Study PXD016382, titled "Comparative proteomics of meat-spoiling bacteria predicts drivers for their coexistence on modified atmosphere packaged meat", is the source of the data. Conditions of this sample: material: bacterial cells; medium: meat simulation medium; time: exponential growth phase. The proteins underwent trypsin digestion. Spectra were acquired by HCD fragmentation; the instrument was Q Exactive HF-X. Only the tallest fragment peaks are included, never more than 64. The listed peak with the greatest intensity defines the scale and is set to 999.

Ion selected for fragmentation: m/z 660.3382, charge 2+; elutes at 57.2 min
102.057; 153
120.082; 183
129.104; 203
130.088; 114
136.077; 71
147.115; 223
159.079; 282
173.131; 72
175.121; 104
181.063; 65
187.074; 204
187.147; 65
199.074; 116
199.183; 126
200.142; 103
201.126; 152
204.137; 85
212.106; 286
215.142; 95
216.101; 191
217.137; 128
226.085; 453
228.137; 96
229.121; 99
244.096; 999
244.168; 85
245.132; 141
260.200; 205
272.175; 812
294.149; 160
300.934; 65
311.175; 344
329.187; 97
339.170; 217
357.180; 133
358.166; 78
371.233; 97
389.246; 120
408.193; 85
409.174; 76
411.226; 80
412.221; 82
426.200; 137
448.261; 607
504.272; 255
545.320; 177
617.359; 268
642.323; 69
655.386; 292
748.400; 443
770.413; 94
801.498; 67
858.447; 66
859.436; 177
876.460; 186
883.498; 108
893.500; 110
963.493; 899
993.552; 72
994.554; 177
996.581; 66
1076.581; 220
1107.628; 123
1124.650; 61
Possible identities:
  ENISQMLDELK - 0.99
Calculated mass: 1318.6439 Da | Precursor mass error: +13.6 ppm | Matched intensity: 53% | Bond coverage: 9 of 10 | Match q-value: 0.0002 | Species: Carnobacterium maltaromaticum
Identified fragments:
mz,ion
244.096,b2
963.493,y8
226.085,b2-H2O
748.400,y6
617.359,y5
504.272,y4
147.115,y1
1076.581,y9
339.170,b3-H2O
260.200,y2
129.104,y1-H2O
216.101,a2
876.460,y7
859.436,y7-NH3
102.057,a1
201.126,internal-IS
426.200,b4-H2O
357.180,b3
389.246,y3
130.088,y1-NH3
200.142,internal-NI-CO
229.121,internal-LD
329.187,a3
371.233,y3-H2O
228.137,internal-NI
358.166,internal-LDE
173.131,internal-IS-CO
858.447,y7-H2O